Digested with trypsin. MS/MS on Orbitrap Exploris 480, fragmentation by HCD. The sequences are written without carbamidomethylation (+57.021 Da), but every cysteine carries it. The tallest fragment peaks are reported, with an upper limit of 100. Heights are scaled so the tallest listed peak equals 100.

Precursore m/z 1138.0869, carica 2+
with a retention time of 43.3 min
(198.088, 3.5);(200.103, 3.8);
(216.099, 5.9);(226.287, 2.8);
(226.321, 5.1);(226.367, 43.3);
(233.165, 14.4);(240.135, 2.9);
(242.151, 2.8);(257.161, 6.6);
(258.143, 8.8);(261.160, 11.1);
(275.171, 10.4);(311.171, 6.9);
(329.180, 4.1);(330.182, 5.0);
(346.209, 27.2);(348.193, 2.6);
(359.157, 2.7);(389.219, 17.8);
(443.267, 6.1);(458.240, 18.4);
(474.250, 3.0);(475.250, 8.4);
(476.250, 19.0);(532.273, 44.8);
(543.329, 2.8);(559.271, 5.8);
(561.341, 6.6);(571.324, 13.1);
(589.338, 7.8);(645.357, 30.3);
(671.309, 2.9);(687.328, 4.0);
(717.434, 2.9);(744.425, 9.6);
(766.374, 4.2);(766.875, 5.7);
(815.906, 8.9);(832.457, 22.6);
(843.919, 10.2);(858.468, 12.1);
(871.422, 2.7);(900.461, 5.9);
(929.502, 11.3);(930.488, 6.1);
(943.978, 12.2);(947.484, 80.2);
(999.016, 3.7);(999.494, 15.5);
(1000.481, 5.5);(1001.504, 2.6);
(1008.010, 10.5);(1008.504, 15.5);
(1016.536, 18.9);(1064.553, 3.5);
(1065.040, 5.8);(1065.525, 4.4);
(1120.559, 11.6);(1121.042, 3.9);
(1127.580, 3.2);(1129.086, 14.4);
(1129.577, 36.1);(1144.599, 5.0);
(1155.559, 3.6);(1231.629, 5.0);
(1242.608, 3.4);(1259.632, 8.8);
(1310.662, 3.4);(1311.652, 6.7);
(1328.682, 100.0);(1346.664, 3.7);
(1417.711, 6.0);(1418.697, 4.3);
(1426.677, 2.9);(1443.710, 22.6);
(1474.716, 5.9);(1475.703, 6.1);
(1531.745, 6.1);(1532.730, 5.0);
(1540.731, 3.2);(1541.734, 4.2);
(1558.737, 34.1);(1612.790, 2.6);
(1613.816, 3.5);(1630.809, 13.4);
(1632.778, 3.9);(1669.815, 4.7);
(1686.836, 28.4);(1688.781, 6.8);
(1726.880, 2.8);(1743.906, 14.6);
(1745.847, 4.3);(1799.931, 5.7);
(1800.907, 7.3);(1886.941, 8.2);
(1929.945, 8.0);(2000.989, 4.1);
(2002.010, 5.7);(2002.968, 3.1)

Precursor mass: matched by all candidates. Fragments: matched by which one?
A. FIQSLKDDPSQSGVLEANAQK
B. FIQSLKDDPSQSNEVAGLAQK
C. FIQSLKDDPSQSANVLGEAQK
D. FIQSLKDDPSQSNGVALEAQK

Choose C, FIQSLKDDPSQSANVLGEAQK.

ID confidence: confident, 99%
Annotated peaks: 275.17 (y2 +QK) | 346.21 (y3 +A) | 475.25 (y4 +E) | 532.27 (y5 +G) | 645.36 (y6 +L) | 744.43 (y7 +V) | 858.47 (y8 +N) | 929.50 (y9 +A) | 1016.54 (y10 +S) | 1144.60 (y11 +Q) | 1231.63 (y12 +S) | 1328.68 (y13 +P) | 1443.71 (y14 +D) | 1558.74 (y15 +D) | 1686.84 (y16 +K) | 843.92 (y16++) | 1799.93 (y17 +L) | 900.46 (y17++) | 1886.94 (y18 +S) | 943.98 (y18++) | 1008.01 (y19++ +Q) | 1064.55 (y20++ +I) | 261.16 (b2 +FI) | 389.22 (b3 +Q) | 476.25 (b4 +S) | 589.34 (b5 +L) | 717.43 (b6 +K) | 832.46 (b7 +D) | 947.48 (b8 +D) | 1259.63 (b11 +PSQ) | 1346.66 (b12 +S) | 1417.71 (b13 +A) | 1531.75 (b14 +N) | 766.37 (b14++) | 1630.81 (b15 +V) | 815.91 (b15++) | 1743.91 (b16 +L) | 1800.91 (b17 +G) | 1929.95 (b18 +E) | 2000.99 (b19 +A) | 1065.04 (b20++ +Q) | 257.16 (y2-H2O) | 258.14 (y2-NH3) | 329.18 (y3-NH3) | 1127.58 (y11-NH3) | 1310.66 (y13-H2O) | 1311.65 (y13-NH3) | 1426.68 (y14-NH3) | 1540.73 (y15-H2O) | 1669.82 (y16-NH3) | 999.02 (y19-H2O++) | 458.24 (b4-H2O) | 571.32 (b5-H2O) | 1242.61 (b11-NH3) | 1612.79 (b15-H2O) | 1726.88 (b16-NH3) | 233.17 (a2) | 561.34 (a5) | 1129.09 (prec-H2O++) | 1129.58 (prec-NH3++) | 198.09 (internal QS-H2O) | 200.10 (internal AQ) | 216.10 (internal QS) | 242.15 (internal IQ) | 359.16 (internal KDD) | 766.88 (b14++ iso1) | 1008.50 (y19++ iso1) | 1541.73 (y15-H2O iso1)